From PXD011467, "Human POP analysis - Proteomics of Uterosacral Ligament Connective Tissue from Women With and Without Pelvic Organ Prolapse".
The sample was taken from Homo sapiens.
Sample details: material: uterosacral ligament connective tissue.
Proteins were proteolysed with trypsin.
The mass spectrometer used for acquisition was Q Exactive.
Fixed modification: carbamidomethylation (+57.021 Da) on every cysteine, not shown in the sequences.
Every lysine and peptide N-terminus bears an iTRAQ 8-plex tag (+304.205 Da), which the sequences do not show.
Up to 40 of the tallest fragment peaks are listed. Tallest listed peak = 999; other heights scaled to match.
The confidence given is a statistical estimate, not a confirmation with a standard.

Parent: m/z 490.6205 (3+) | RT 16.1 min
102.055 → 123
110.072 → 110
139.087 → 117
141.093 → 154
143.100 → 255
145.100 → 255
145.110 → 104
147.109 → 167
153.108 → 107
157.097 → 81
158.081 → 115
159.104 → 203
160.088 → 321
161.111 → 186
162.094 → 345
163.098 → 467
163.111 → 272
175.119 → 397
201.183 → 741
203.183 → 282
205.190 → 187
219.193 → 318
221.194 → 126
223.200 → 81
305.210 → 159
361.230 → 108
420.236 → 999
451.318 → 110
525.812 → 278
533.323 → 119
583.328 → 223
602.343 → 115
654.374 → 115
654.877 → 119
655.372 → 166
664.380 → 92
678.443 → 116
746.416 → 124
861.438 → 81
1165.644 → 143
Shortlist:
  DISENKR	90%
Modifications: only the fixed ones
Monoisotopic mass: 1468.8459 Da
Mass error: -4.2 ppm
Intensity explained: 27%
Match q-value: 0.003
Order taken from the database: S3-E4, N5-K6
Peak annotations:
102.06  E immonium
175.12  y_1
305.21  whole tag
361.23  y_3++
420.24  b_1
525.81  y_6++
533.32  b_2
602.34  b_3-H2O